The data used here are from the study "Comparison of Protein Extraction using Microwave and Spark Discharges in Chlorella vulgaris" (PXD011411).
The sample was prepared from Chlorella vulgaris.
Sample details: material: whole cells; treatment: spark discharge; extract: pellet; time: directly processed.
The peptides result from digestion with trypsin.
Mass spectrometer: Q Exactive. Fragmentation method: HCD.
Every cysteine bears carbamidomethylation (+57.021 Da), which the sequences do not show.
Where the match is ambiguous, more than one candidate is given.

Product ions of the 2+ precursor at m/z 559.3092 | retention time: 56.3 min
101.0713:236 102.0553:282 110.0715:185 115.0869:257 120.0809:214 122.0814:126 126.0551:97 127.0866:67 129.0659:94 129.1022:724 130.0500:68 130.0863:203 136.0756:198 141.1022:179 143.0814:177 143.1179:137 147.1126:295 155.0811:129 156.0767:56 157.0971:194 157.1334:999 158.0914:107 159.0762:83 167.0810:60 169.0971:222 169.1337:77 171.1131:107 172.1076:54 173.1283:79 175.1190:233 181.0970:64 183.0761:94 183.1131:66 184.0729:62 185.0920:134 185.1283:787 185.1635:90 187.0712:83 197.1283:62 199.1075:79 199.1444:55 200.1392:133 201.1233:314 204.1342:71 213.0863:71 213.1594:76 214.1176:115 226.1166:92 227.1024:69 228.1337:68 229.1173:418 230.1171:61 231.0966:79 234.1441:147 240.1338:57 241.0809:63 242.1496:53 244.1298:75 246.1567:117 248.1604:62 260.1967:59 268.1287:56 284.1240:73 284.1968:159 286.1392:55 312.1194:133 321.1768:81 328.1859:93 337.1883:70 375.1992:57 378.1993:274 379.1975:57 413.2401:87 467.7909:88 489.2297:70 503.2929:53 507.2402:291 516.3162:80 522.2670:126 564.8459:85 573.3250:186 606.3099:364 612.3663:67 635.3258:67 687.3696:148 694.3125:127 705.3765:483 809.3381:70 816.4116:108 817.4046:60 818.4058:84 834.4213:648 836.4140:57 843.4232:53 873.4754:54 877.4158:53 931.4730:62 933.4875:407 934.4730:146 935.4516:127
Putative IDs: {"ALVEVVEGSSK": "almost certain"}
Calculated monoisotopic mass: 1116.6027 Da
Precursor mass error: +1.1 ppm
Matched intensity: 45%
Bond coverage: 9 of 10
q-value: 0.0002
Stretches of unproven order: A1-L2
Fragment ions:
ion	m/z
a2	157.1334
b2	185.1283
y1-H2O	129.1022
y8	834.4213
y7	705.3765
y9	933.4875
y6	606.3099
y1	147.1126
y5	507.2402
imm(E)	102.0553
y4	378.1993
y1-NH3	130.0863
b3	284.1968
y7-H2O	687.3696
y2	234.1441
y8-H2O	816.4116
int VEV	328.1859
b4	413.2401
y3	321.1768
y5-H2O	489.2297
int VEG-H2O	268.1287
int VEG	286.1392